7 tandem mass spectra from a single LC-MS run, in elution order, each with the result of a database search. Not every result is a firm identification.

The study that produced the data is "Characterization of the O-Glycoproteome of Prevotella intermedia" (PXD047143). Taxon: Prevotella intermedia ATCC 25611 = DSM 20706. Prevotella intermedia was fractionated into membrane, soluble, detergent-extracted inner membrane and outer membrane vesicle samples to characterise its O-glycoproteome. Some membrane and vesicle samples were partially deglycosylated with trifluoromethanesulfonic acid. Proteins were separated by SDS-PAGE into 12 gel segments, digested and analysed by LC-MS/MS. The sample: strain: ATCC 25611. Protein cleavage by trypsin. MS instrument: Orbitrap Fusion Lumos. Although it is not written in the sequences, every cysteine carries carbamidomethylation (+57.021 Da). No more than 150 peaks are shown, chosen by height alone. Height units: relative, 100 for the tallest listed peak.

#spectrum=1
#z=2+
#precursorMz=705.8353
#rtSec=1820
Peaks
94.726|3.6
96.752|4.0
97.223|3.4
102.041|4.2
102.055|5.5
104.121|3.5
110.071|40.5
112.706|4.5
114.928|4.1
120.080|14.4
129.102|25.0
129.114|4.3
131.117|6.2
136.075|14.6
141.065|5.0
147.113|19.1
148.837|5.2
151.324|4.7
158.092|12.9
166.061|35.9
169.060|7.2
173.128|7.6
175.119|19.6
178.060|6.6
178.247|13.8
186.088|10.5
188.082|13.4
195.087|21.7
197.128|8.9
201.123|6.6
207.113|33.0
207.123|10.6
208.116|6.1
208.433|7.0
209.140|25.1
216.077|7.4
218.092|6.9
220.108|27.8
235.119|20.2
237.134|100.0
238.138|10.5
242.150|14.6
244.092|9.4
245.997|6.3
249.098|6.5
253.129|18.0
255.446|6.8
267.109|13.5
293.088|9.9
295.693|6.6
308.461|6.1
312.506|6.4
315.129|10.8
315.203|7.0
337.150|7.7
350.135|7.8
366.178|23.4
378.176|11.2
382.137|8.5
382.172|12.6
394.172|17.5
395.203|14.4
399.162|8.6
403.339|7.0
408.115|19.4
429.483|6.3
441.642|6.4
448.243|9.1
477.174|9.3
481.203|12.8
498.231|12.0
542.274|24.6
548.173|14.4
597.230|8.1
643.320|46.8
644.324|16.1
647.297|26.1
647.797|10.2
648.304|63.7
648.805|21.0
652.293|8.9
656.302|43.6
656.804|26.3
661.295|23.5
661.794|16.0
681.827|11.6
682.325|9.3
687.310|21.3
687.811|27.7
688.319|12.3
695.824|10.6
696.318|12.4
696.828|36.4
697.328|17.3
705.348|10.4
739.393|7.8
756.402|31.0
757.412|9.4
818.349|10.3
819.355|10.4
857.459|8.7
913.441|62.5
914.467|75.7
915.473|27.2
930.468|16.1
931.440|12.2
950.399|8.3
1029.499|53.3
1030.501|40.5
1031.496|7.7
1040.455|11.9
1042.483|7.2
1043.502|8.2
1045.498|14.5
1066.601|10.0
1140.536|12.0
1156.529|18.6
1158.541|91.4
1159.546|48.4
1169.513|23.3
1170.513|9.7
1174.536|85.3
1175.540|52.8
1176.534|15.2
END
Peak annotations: -
Peptide call: no confident match

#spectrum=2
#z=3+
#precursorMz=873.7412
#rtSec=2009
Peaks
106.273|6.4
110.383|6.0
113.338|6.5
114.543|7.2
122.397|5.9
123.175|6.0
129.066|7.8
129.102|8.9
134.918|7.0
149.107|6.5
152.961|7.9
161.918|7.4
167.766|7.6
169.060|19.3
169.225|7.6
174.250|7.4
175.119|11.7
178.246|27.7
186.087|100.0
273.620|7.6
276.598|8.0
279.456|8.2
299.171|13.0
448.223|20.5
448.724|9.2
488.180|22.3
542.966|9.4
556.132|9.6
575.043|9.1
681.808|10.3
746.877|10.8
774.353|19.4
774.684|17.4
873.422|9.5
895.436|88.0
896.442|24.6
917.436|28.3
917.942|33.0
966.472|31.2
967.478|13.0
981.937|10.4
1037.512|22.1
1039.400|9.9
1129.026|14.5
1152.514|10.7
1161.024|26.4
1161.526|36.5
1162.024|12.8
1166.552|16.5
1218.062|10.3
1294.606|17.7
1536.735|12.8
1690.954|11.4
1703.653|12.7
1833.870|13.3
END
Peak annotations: 186.087 b2+, 895.436 y7+, 1161.526 y20++ 13C, 917.942 y16++ 13C, 966.472 y8+, 917.436 y16++, 1161.024 y20++, 896.442 y7+ 13C, 488.180 internal PDM(+15.99)Q, 1037.512 y9+, 448.223 y7++, 774.353 y20+++, 169.060 b2-NH3+, 1294.606 y11+, 774.684 y20+++ 13C, 1166.552 y10+, 1129.026 y20-CH4SO++, 1833.870 y16+, 299.171 b3+, 967.478 y8+ 13C, 1162.024 y20++ 13C2, 1536.735 y13+, 175.119 y1+, 1152.514 y20-NH3++, 448.724 y7++ 13C
Peptide call: GQIPDM(+15.99)QPAEEIQEAAPE(+14.02)QHSQR (confidence 35%)

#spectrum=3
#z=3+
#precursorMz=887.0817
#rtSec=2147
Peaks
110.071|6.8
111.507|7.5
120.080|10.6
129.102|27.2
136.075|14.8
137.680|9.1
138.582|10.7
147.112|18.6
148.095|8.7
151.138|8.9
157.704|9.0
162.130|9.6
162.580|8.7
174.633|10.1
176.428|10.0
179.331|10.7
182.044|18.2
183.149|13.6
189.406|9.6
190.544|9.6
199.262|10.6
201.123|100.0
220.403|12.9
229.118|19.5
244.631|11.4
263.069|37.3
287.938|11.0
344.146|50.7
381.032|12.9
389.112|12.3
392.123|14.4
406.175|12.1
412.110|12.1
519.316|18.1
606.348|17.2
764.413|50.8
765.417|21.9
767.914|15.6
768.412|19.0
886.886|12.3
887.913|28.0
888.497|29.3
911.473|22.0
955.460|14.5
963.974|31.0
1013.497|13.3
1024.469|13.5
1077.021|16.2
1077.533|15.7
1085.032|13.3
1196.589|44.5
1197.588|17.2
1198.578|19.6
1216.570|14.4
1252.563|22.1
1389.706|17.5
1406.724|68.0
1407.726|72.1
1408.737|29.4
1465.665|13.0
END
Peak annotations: 201.123 a2+, 1407.726 y14+ 13C, 1406.724 y14+, 764.413 y8+, 344.146 b3+, 1196.589 y12+, 1408.737 y14+ 13C2, 129.102 y1-H2O+, 765.417 y8+ 13C, 229.118 b2+, 768.412 y15++ 13C, 147.112 y1+, 519.316 y5+, 1389.706 y14-NH3+, 1197.588 y12+ 13C, 606.348 y6+, 767.914 y15++, 120.080 imm. F
Peptide call: DIDMSSVN(+0.98)NM(+15.99)KPIGNNFGTSGTTLK isolated at M+1 (confidence 40%); else DIDMSSVNN(+0.98)M(+15.99)KPIGNNFGTSGTTLK isolated at M+1 (confidence 40%); else DIDMSSVNNM(+15.99)KPIGNNFGTSGTTLK isolated at M+2 (confidence 5%)

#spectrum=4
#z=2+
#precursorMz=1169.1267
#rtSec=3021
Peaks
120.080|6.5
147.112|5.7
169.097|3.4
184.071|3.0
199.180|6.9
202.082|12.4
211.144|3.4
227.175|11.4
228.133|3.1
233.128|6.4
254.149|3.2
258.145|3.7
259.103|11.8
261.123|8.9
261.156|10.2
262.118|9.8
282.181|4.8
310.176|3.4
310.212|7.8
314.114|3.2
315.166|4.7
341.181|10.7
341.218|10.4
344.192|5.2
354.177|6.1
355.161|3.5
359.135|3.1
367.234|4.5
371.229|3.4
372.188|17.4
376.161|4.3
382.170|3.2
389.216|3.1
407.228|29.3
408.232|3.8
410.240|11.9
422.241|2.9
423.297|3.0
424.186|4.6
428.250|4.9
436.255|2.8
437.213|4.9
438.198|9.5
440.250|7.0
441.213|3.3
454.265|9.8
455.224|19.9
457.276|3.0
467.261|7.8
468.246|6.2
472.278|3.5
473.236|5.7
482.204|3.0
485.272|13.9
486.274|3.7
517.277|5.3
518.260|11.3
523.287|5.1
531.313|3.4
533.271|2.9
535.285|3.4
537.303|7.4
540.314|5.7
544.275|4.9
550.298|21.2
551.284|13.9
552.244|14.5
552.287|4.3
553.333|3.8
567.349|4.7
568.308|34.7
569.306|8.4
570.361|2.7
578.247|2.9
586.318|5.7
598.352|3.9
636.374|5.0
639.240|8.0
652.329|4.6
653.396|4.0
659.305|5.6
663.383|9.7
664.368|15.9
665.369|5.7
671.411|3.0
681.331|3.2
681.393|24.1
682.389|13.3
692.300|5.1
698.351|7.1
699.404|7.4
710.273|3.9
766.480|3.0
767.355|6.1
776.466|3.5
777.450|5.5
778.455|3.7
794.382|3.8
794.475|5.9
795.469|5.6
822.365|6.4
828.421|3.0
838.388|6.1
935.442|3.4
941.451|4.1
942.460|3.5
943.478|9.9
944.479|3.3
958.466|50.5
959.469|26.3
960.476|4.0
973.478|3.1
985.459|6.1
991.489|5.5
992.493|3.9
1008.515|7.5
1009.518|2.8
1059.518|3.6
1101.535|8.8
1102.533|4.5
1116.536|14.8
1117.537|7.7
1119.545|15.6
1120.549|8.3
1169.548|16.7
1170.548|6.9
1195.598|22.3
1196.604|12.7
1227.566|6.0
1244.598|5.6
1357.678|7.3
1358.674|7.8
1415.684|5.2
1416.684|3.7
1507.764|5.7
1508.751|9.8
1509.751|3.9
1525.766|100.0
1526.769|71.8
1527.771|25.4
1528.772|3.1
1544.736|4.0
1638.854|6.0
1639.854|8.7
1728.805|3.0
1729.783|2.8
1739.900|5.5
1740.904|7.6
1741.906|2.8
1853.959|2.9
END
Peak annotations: 1525.766 y13+, 1526.769 y13+ 13C, 958.466 y7+, 568.308 internal PALQGT, 407.228 y3+, 959.469 y7+ 13C, 1527.771 y13+ 13C2, 681.393 b7-H2O+, 372.188 internal INSG, 1116.536 y9+, 552.244 internal PYYQ, 485.272 b5+, 202.082 internal NS, 410.240 b4-H2O+, 259.103 internal NSG, 227.175 b2+, 518.260 y4-NH3+, 341.218 b3+, 1508.751 y13-NH3+, 261.123 internal PY, 1639.854 y14+ 13C, 569.306 internal PALQGT 13C, 467.261 b5-H2O+, 1358.674 y11+ 13C, 1117.537 y9+ 13C, 1740.904 y15+ 13C, 699.404 b7+, 1357.678 y11+, 698.351 y5+, 199.180 a2+, 120.080 imm. F, 233.128 internal PY-CO, 468.246 b5-NH3+, 1227.566 y10-NH3+, 1638.854 y14+, 794.475 b8-H2O+, 147.112 y1+, 1507.764 y13-H2O+, 1244.598 y10+, 1739.900 y15+, 517.277 y4-H2O+, 428.250 b4+, 282.181 internal IPA, 315.166 internal INS, 424.186 internal PYY, 960.476 y7+ 13C2, 1509.751 y13-NH3+ 13C, 598.352 b6+, 408.232 y3+ 13C, 258.145 internal SGL, 486.274 b5+ 13C, 1059.518 y8+, 169.097 internal PA, 535.285 y4+, 211.144 internal IP, 389.216 y3-H2O+, 228.133 internal IN, 1528.772 y13+ 13C3, 184.071 internal NS-H2O, 671.411 a7+, 457.276 a5+, 1741.906 y15+ 13C2, 570.361 a6+
Peptide call: IINSGLTIPALQGTPYYQP(+15.99)FK (confidence 65%)

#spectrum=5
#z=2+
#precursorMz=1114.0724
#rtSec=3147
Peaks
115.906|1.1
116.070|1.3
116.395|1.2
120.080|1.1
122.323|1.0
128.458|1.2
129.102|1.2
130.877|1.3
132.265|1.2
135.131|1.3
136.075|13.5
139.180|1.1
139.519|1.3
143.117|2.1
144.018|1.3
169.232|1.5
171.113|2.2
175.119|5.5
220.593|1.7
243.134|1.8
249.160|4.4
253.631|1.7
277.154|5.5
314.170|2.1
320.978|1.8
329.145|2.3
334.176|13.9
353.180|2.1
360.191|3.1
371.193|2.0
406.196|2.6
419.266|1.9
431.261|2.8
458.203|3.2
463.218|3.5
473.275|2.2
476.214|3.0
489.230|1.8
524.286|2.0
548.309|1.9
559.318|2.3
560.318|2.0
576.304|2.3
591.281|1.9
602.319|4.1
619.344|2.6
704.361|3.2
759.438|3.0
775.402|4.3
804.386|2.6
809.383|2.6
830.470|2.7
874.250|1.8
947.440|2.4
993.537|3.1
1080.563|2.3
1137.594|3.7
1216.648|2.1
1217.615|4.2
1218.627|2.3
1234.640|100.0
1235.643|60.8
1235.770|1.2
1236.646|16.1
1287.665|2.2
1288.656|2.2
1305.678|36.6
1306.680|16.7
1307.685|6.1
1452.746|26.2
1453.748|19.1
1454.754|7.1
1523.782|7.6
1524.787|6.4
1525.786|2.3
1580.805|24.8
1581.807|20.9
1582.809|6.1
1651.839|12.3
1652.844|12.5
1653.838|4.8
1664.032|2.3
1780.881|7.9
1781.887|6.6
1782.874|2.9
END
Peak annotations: 1234.640 y11+, 1235.643 y11+ 13C, 1305.678 y12+, 1452.746 y13+, 1580.805 y15+, 1581.807 y15+ 13C, 1453.748 y13+ 13C, 1306.680 y12+ 13C, 1236.646 y11+ 13C2, 334.176 b3+, 136.075 imm. Y, 1652.844 y16+ 13C, 1651.839 y16+, 1780.881 y17+, 1523.782 y14+, 1454.754 y13+ 13C2, 1781.887 y17+ 13C, 1524.787 y14+ 13C, 1582.809 y15+ 13C2, 1307.685 y12+ 13C2, 277.154 internal IY, 175.119 y1+, 1653.838 y16+ 13C2, 249.160 internal IY-CO, 775.402 b8+, 1217.615 y11-NH3+, 1137.594 y10+, 704.361 b7+, 993.537 y8+, 759.438 y6+, 476.214 internal PGSYA, 431.261 y3+, 830.470 y7+, 406.196 internal YLE, 1218.627 y11-NH3+ 13C, 576.304 b5+, 1525.786 y14+ 13C2, 329.145 internal EAGA, 1080.563 y9+, 559.318 y4+, 171.113 b2+, 1288.656 y12-NH3+, 1287.665 y12-H2O+, 143.117 a2+, 314.170 internal LEA, 371.193 internal LEAG, 548.309 a5+, 243.134 internal LE, 120.080 imm. F
Peptide call: GIYLEAGAFAPGSYASLQE(+14.02)IR (confidence 90%)
Theoretical neutral mass: 2226.1321 Da | Bond coverage: 17 of 20

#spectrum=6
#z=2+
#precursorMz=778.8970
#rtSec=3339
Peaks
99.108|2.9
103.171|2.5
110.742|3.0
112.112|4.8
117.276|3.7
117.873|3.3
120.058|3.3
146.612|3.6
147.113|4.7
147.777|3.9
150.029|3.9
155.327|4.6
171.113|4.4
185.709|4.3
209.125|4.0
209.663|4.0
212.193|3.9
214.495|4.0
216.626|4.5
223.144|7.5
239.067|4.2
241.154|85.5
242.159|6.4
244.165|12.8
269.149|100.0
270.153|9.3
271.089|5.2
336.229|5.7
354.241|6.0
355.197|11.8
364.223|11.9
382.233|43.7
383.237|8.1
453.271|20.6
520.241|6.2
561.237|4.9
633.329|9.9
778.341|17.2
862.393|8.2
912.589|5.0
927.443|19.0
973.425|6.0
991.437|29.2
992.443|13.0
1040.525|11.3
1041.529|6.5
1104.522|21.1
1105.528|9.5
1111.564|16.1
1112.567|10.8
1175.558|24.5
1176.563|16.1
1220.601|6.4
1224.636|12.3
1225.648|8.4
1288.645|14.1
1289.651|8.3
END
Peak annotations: 269.149 b2+, 241.154 a2+, 382.233 b3+, 991.437 y8+, 1175.558 y10+, 1104.522 y9+, 453.271 b4+, 927.443 y8-CH4SO+, 1111.564 y10-CH4SO+, 1176.563 y10+ 13C, 1288.645 y11+, 992.443 y8+ 13C, 244.165 y2+, 364.223 b3-H2O+, 355.197 y3-H2O+, 1040.525 y9-CH4SO+, 1112.567 y10-CH4SO+ 13C, 633.329 y5+, 1105.528 y9+ 13C, 270.153 b2+ 13C, 1289.651 y11+ 13C, 862.393 y7+, 383.237 b3+ 13C, 1041.529 y9-CH4SO+ 13C, 242.159 a2+ 13C, 520.241 y4+, 354.241 a3+, 973.425 y8-H2O+, 147.113 y1+
Peptide call: (+26.02)-ELLAIENDLM(+15.99)EPK (confidence 90%)
Theoretical neutral mass: 1555.7804 Da | Bond coverage: 9 of 12

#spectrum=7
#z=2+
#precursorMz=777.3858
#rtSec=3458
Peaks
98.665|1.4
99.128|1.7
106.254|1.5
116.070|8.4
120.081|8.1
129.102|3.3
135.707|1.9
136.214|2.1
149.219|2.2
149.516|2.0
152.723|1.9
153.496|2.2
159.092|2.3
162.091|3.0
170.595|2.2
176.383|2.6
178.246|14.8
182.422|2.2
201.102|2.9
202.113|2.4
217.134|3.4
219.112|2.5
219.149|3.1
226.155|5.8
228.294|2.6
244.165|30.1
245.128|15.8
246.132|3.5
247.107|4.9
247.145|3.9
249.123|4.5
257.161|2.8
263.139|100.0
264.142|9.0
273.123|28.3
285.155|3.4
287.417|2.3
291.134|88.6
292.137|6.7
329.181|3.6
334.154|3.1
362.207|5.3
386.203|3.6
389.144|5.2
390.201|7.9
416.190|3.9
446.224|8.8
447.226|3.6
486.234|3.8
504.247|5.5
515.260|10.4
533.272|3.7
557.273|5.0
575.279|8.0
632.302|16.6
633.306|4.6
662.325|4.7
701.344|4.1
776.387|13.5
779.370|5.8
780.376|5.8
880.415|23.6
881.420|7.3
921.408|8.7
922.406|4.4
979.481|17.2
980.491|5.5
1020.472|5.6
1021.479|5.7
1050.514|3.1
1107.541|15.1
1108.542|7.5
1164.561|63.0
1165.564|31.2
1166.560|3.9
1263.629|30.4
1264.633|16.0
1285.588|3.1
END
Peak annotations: 263.139 a2+, 291.134 b2+, 1164.561 y11+, 1165.564 y11+ 13C, 1263.629 y12+, 244.165 y2+, 273.123 b2-H2O+, 880.415 y7+, 979.481 y8+, 632.302 y5+, 1264.633 y12+ 13C, 1107.541 y10+, 264.142 a2+ 13C, 446.224 y4+, 116.070 a1+, 120.081 imm. F, 575.279 b6+, 390.201 b3+, 1108.542 y10+ 13C, 881.420 y7+ 13C, 292.137 b2+ 13C, 779.370 y6+, 780.376 y6+ 13C, 226.155 y2-H2O+, 504.247 b5+, 980.491 y8+ 13C, 362.207 a3+, 389.144 internal WSD, 557.273 b6-H2O+, 633.306 y5+ 13C, 249.123 internal TF, 1166.560 y11+ 13C2, 247.145 internal FV, 486.234 b5-H2O+, 447.226 y4+ 13C, 329.181 internal GAVT, 285.155 internal VGGA, 129.102 y1-H2O+, 219.149 internal FV-CO, 1050.514 y9+, 334.154 internal FW, 159.092 imm. W
Peptide call: (+42.01)-TFVGGAVTFWSDPK (confidence 85%)
Theoretical neutral mass: 1552.7562 Da | Bond coverage: 10 of 13